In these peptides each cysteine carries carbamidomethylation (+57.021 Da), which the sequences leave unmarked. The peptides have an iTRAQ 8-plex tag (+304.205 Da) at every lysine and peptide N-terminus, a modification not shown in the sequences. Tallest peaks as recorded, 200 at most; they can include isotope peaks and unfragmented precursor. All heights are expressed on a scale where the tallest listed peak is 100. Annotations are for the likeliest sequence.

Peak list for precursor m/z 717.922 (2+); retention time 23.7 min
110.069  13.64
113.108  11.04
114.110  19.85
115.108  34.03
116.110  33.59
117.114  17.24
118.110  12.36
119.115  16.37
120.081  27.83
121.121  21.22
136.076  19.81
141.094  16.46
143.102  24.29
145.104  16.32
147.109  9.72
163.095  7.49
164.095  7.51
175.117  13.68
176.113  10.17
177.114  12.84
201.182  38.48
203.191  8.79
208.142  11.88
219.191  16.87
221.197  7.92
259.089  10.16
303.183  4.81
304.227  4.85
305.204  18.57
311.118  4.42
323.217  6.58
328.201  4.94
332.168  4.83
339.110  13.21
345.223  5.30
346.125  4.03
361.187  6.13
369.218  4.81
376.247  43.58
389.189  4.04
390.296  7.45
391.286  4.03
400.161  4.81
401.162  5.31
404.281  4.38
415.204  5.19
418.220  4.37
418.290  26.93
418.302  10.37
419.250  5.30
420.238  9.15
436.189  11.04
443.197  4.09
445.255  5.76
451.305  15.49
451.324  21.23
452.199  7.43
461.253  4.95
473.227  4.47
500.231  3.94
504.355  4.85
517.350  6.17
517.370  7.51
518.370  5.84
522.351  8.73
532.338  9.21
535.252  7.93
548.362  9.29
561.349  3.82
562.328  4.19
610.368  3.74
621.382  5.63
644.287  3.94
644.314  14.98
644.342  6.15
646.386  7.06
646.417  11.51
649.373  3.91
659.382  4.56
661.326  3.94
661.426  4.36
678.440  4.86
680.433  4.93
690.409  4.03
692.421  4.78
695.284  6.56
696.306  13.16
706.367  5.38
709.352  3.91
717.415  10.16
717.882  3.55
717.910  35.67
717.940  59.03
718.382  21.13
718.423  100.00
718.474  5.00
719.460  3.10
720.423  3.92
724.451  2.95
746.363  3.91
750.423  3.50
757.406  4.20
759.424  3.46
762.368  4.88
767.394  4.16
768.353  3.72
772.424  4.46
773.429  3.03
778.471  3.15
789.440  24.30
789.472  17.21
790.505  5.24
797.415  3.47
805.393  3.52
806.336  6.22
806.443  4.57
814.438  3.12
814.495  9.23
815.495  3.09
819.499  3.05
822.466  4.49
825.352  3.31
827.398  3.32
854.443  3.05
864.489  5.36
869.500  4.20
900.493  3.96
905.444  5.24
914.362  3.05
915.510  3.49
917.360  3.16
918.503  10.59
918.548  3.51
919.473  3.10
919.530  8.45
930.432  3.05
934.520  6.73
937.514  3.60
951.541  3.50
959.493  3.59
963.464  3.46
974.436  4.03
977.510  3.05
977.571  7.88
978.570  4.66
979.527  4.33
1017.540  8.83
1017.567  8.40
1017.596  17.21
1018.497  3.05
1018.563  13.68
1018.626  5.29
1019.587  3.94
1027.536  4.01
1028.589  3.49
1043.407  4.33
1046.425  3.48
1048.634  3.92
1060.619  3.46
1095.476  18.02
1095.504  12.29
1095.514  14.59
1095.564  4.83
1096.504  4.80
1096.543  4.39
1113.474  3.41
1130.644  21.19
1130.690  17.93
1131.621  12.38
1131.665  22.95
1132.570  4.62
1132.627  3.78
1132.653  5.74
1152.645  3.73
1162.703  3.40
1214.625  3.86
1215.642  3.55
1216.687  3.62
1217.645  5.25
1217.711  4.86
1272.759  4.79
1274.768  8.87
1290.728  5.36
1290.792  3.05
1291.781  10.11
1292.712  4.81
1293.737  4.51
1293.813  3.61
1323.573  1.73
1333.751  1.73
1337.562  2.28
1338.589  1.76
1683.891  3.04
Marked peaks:
ion	m/z
y1	175.117
y3	345.223
y5	621.382
y6	692.421
y7	789.472
y8	918.503
y9	1017.567
b1	418.302
b2	517.370
b3	646.417
b5	814.495
b6	977.571
y3-NH3	328.201
y7-NH3	772.424
y8-H2O	900.493
a1	390.296
precursor^2+	717.940
imm Y	136.076
reporter	113.108
reporter	114.110
reporter	115.108
reporter	116.110
reporter	117.114
reporter	118.110
reporter	119.115
reporter	121.121
y7-NH3 iso1	773.429
b5 iso1	815.495
b6 iso1	978.570
Peptide call: LVEPAYIAVR
Match probability: 0.90
Other contenders: none
Mods: only the fixed ones
Formula: C60[13C]7H111N16[15N]O17
Monoisotopic mass: 1433.8549 Da
Cleavages seen: 8 of 9
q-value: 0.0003

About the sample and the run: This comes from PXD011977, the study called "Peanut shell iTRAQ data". The origin of the sample is Arachis hypogaea. Sample conditions: run type: fraction series; material: shell; extract: high-pH reversed-phase peptide fraction; itraq channels: mixed treatment conditions. Cleaved with trypsin. The instrument used was TripleTOF 5600.